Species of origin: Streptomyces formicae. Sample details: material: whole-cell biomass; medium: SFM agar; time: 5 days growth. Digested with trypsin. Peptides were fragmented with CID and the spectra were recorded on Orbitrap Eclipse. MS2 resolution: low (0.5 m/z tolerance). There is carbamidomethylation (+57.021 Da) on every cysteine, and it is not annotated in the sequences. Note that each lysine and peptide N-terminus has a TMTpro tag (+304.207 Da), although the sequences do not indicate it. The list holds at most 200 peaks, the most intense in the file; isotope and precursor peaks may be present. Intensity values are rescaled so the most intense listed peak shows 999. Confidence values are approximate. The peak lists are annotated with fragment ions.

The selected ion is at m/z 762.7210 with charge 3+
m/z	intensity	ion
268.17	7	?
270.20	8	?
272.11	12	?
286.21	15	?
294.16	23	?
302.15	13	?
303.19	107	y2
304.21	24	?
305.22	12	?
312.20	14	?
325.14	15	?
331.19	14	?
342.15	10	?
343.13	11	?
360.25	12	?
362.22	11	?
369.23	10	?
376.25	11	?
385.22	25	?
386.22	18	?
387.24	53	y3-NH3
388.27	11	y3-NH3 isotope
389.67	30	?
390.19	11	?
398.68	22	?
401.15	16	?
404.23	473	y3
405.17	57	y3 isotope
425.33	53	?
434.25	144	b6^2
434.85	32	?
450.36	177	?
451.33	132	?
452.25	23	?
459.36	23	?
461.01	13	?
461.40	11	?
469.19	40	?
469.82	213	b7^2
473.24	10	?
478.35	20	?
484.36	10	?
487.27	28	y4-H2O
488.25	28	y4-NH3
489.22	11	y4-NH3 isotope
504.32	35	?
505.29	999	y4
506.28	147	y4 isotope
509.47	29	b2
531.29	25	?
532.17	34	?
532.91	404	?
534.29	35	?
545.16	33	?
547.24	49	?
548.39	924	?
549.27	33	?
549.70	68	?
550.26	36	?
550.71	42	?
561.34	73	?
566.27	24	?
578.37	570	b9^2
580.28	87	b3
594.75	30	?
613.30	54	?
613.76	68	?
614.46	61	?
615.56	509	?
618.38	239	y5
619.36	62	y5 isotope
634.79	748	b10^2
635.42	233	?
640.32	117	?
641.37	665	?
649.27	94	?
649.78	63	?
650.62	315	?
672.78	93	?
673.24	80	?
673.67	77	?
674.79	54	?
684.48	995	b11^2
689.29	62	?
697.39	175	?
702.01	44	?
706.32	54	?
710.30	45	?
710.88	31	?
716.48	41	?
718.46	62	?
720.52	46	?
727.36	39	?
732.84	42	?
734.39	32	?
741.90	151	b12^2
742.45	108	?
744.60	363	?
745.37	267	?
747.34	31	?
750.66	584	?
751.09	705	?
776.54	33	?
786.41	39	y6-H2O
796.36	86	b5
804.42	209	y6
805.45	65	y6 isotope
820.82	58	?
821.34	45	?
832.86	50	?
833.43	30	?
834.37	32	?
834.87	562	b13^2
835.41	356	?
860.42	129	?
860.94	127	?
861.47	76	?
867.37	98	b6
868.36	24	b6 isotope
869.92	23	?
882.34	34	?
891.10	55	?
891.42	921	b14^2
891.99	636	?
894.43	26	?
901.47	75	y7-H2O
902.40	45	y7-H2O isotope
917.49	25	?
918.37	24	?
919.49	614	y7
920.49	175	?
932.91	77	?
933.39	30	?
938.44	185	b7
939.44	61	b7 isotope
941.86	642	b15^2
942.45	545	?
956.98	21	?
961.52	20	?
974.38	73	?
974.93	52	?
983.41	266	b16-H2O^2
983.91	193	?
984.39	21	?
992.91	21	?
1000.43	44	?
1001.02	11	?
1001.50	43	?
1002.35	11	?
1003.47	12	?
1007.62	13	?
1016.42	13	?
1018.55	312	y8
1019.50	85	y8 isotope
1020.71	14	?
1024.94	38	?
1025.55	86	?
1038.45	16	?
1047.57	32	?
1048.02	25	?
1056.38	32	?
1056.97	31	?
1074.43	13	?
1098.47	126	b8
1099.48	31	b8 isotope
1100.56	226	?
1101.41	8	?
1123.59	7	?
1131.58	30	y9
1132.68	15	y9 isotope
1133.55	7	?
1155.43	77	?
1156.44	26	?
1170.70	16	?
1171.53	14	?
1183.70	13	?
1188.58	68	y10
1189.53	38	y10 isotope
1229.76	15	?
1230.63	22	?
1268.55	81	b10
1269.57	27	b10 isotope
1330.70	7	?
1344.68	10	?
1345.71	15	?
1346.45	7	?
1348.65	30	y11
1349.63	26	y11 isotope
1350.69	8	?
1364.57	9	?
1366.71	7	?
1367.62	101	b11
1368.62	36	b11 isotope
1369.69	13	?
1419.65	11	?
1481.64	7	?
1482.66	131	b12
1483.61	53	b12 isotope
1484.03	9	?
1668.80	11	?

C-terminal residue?
R, that is, arginine.

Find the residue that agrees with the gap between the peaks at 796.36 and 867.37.
The two peaks differ by 71.01; this matches alanine (A), residue mass 71.04.

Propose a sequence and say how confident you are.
{"GFASEAACGLVDWLTTQR": "99%"}

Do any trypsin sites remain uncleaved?
None.